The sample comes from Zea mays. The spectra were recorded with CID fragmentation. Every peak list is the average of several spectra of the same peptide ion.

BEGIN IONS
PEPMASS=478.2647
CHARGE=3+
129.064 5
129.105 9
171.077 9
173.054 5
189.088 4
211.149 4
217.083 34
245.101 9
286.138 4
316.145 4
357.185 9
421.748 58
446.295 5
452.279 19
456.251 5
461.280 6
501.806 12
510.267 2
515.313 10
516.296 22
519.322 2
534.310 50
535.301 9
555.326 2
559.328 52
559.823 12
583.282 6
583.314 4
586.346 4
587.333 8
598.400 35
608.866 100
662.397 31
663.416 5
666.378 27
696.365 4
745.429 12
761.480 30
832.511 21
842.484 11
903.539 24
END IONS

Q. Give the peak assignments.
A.
* 534.31 = y4
* 662.40 = y5
* 761.48 = y6
* 832.51 = y7
* 903.54 = y8
* 452.28 = y8++
* 501.81 = y9++
* 559.33 = y10++
* 608.87 = y11++
* 666.38 = y12++
* 217.08 = b2
* 316.15 = b3
* 516.30 = y4-H2O
* 583.28 = b6-H2O
* 189.09 = a2
* 286.14 = int DVA
* 357.19 = int DVAA
* 559.82 = y10++ iso1

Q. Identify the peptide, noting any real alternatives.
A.
1. TDVDVAAVKPYVR [0.99]

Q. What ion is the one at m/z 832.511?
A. Identity of m/z 832.511: y7 - the last 7 residues (AVKPYVR), charge 1+.

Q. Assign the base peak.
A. The identity of the m/z 608.866 peak is y11++: the last 11 residues (VDVAAVKPYVR), charge 2+.